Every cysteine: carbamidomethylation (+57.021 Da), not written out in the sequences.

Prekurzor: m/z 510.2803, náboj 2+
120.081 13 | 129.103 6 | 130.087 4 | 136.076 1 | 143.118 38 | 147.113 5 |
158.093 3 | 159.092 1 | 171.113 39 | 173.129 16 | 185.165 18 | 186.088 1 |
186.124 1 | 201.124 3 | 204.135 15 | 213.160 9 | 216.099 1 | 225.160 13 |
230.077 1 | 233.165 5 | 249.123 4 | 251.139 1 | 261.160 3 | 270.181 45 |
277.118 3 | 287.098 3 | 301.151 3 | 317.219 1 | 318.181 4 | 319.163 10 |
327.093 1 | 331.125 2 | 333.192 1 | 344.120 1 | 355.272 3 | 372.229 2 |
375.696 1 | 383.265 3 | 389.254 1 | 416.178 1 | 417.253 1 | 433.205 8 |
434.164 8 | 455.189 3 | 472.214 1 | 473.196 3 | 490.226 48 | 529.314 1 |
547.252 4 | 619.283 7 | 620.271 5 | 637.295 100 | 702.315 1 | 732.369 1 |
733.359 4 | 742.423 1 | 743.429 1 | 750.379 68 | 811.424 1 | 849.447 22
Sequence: GLVLFGNDGK [0.99]
Formula: C46H74N12O14 | Error: +1.3 ppm | Cleavages seen: 8 of 9 | Protein: Mitochondrial 10-formyltetrahydrofolate dehydrogenase (ALDH1L2, Q3SY69) | Observed mass: 1018.546 Da | Order not fixed by the main ion series: G1-L2
Ions assigned: 120.081 (imm. F); 129.103 (y1-H2O); 130.087 (y1-NH3); 143.118 (a2); 147.113 (y1); 171.113 (b2); 185.165 (int. LV-CO); 186.124 (y2-H2O); 204.135 (y2); 213.160 (int. LV); 230.077 (int. ND); 233.165 (int. LF-CO); 261.160 (int. LF); 270.181 (b3); 287.098 (int. GND); 301.151 (y3-H2O); 318.181 (int. LFG); 319.163 (y3); 344.120 (int. GNDG); 355.272 (a4); 375.696 (y7^2+); 383.265 (b4); 416.178 (y4-NH3); 417.253 (int. VLFG); 433.205 (y4); 434.164 (int. FGND); 472.214 (y5-H2O); 473.196 (y5-NH3); 490.226 (y5); 619.283 (y6-H2O); 620.271 (y6-NH3); 637.295 (y6); 732.369 (y7-H2O); 733.359 (y7-NH3); 750.379 (y7); 849.447 (y8)

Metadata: The sample under study is from Homo sapiens. Fragmentation mode: HCD.